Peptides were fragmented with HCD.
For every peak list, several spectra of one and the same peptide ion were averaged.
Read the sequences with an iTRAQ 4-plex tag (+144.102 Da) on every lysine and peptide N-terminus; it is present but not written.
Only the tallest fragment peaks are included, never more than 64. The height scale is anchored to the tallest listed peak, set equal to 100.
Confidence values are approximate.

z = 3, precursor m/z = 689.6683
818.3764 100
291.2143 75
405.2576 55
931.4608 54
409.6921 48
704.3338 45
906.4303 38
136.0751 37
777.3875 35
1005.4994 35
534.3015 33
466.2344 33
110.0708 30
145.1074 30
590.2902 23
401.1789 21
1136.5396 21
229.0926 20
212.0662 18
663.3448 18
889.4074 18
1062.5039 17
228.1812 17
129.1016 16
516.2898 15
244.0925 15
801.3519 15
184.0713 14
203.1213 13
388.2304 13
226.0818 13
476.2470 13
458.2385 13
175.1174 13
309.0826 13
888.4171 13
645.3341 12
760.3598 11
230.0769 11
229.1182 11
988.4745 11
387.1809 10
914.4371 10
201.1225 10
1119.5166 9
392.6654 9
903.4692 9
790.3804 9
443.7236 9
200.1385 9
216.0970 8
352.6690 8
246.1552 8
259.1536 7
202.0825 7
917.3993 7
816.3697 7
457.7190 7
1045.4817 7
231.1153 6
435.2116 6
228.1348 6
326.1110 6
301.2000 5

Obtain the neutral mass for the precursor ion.
By the relation M = (m/z − 1.00728) × 3, M is 2065.983 Da.

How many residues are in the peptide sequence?
15 residues long.

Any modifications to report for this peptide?
Negative.

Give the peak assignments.
145.11 -> cleaved tag, 200.14 -> int. NL-CO, 201.12 -> int. VE-CO, 203.12 -> int. MV-CO, 216.10 -> int. TN, 226.08 -> int. EN-H2O, 228.13 -> int. NL, 229.09 -> int. NN, 229.12 -> int. VE, 231.12 -> int. MV, 244.09 -> int. EN, 246.16 -> b1, 291.21 -> y1, 388.23 -> y2-NH3, 405.26 -> y2, 458.24 -> b3-H2O, 476.25 -> b3, 516.29 -> y3-H2O, 534.30 -> y3, 590.29 -> b4, 645.33 -> y4-H2O, 663.34 -> y4, 704.33 -> b5, 760.36 -> y5-NH3, 777.39 -> y5, 790.38 -> a6, 801.35 -> b6-NH3, 818.38 -> b6, 888.42 -> y6-H2O, 889.41 -> y6-NH3, 903.47 -> a7, 906.43 -> y6, 914.44 -> b7-NH3, 931.46 -> b7, 988.47 -> y7-NH3, 1005.50 -> y7, 1045.48 -> b8-NH3, 1062.50 -> b8, 1119.52 -> y8-NH3, 1136.54 -> y8

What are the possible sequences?
TETNNNLMVENEENK
Match probability: 0.99

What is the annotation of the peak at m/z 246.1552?
The peak at m/z 246.1552 is b1: the first residue (T), charge 1+.